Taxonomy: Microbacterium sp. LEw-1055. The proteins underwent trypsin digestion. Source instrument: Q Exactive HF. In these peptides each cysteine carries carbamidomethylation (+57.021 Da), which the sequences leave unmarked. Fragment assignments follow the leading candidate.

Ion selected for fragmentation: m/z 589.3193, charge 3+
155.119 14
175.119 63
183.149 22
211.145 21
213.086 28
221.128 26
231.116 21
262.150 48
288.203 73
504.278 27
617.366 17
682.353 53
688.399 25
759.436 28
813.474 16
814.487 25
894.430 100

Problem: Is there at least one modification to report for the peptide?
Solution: Negative.

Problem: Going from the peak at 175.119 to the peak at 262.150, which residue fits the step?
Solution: The residue mass of serine (S) is 87.032, which matches the gap of 87.031.

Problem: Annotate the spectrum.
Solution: 175.119 = y1 +R; 262.150 = y2 +S; 504.278 = y4 +LE; 617.366 = y5 +L; 688.399 = y6 +A; 759.436 = y7 +A; 682.353 = b6; 894.430 = b8 +PD; 183.149 = PL-CO internal; 211.145 = PL internal; 213.086 = DP internal

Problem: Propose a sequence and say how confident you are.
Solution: RPLAEDPDIAALLESR, 99%

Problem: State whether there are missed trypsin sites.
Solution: No missed sites.

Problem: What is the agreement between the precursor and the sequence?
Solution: Against the calculated m/z of 589.3196, the error is -0.5 ppm.